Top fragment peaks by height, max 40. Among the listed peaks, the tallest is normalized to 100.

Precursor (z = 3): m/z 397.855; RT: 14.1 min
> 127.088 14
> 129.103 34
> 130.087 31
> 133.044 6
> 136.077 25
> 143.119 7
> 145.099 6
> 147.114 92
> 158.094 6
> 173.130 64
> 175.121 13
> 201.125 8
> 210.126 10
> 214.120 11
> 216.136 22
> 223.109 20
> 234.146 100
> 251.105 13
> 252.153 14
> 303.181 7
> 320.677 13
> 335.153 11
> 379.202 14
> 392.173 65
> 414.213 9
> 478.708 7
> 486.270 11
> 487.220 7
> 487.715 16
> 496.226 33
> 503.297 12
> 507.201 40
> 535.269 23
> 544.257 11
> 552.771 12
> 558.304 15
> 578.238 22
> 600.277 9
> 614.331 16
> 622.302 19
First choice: SLREQADGC[Carbamidomethyl]R, 99%
PTMs: carbamidomethylation on C9; Molecular formula: C45H78N18O18S; Calculated mass: 1190.5462 Da; Explained intensity: 40%; Bond coverage: 8 of 9; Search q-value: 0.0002; From protein: Spectrin alpha chain isoform X1 (LOC113494614, A0A7E5VKL6); Precursor neutral mass: 1190.543 Da; Residues whose order the peaks leave open: R3-E4
Assigned peaks:
> 127.088 14 unknown
> 129.103 34 unknown
> 130.087 31 unknown
> 133.044 6 immonium C(cam)
> 136.077 25 unknown
> 143.119 7 unknown
> 145.099 6 unknown
> 147.114 92 unknown
> 158.094 6 y1-NH3
> 173.130 64 a2
> 175.121 13 y1
> 201.125 8 b2
> 210.126 10 unknown
> 214.120 11 unknown
> 216.136 22 unknown
> 223.109 20 unknown
> 234.146 100 unknown
> 251.105 13 unknown
> 252.153 14 unknown
> 303.181 7 unknown
> 320.677 13 unknown
> 335.153 11 y2
> 379.202 14 unknown
> 392.173 65 y3
> 414.213 9 internal REQ
> 478.708 7 unknown
> 486.270 11 b4
> 487.220 7 y8-H2O^2
> 487.715 16 y8-NH3^2
> 496.226 33 y8^2
> 503.297 12 unknown
> 507.201 40 y4
> 535.269 23 unknown
> 544.257 11 y9-NH3^2
> 552.771 12 y9^2
> 558.304 15 unknown
> 578.238 22 y5
> 600.277 9 unknown
> 614.331 16 b5
> 622.302 19 unknown

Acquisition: Species: Trichoplusia ni. Conditions of this sample: strain: High Five cells; material: purified recombinant human UBR4/KCMF1/CALM1 complex with copurified insect proteins; extract: HisTrap affinity and size-exclusion purification. Peptides were generated by digestion with trypsin. Which instrument and fragmentation? Orbitrap Exploris 480 and HCD.